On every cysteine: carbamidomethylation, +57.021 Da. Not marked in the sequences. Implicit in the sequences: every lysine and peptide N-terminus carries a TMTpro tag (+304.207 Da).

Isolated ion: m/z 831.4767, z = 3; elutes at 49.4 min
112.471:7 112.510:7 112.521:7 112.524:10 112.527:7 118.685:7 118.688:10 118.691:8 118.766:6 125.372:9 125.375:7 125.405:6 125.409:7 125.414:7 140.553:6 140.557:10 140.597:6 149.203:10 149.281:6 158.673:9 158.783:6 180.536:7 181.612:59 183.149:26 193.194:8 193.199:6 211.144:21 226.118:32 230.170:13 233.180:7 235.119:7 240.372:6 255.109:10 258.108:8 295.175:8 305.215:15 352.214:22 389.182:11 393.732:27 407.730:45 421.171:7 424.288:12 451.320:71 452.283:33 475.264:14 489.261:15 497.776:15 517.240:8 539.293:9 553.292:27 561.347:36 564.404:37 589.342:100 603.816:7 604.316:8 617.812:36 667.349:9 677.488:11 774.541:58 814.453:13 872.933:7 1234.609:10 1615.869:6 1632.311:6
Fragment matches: y1 +K at 451.32, y2 +I at 564.40, y3 +L at 677.49, y4 +P at 774.54, b1 +F at 452.28, b2 +H at 589.34, b2++ at 295.18, b4 +PQ at 814.45, b4++ at 407.73, b5++ +Y at 489.26, b6++ +Q at 553.29, b7 +E at 1234.61, b7++ at 617.81, b8++ +V at 667.35, a1 at 424.29, a2 at 561.35, internal-LP-CO at 183.15, internal-LP at 211.14, internal-PQ at 226.12, internal-HP at 235.12, internal-QE at 258.11, internal-PQY at 389.18, internal-YQE at 421.17, internal-PQYQ at 517.24, tag ion at 305.22
Possible sequences:
  FHPQYQEVNGTLPLIK (near certain, 99%)
PTMs: only the fixed ones
Precursor error: -0.1 ppm
Share of listed intensity explained: 62%
Bond coverage: 11 of 15
Organism: Homo sapiens
Measured neutral mass: 2491.408 Da
Order taken from the database: P3-Q4, N9-L12

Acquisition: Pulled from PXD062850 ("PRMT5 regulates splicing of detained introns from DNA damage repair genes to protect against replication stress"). Sample species: Homo sapiens. Recorded for this sample: material: Merkel cell carcinoma cells. Proteolysis: trypsin. MS2 spectra: HCD, acquired on Orbitrap Eclipse.